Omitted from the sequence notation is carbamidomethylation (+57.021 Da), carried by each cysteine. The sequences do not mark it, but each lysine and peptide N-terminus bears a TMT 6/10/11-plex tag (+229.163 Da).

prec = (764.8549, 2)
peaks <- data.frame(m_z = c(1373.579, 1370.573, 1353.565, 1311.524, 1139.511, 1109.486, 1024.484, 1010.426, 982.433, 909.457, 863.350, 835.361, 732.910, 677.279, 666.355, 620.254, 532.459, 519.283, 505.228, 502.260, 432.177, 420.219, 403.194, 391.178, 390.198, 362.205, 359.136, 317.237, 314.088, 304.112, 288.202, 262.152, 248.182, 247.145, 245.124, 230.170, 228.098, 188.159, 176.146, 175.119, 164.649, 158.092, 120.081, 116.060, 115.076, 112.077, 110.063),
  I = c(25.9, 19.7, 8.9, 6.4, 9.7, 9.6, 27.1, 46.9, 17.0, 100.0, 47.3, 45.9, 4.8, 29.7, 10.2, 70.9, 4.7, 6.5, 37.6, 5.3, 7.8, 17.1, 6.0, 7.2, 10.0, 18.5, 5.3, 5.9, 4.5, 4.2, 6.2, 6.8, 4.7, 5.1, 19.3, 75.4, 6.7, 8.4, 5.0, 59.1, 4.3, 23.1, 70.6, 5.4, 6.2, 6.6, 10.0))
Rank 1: CDDGWFVGTSR - 99%
Mods: only the fixed ones
Molecular formula: C63[13C]4H98N17[15N]O21S
Intensity explained: 83%
Order not shown by the fragments: G8-T9
Assigned peaks: 175.119 (y1), 262.152 (y2), 420.219 (y4), 519.283 (y5), 666.355 (y6), 909.457 (y8), 1024.484 (y9), 1139.511 (y10), 390.198 (b1), 505.228 (b2), 620.254 (b3), 677.279 (b4), 863.350 (b5), 1010.426 (b6), 1109.486 (b7), 158.092 (y1-NH3), 245.124 (y2-NH3), 403.194 (y4-NH3), 502.260 (y5-NH3), 362.205 (a1), 835.361 (a5), 982.433 (a6), 247.145 (internal FV), 359.136 (internal DGW), 391.178 (internal GWF), 120.081 (immonium F), 230.170 (cleaved tag)

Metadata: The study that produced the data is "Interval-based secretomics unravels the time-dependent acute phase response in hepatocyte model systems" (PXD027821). The origin of the sample is Homo sapiens. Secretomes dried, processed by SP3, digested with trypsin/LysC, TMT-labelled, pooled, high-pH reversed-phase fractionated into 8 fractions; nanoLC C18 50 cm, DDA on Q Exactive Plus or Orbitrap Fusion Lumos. Experimental condition: material: secretome (cell culture supernatant). Proteolytic enzyme: trypsin.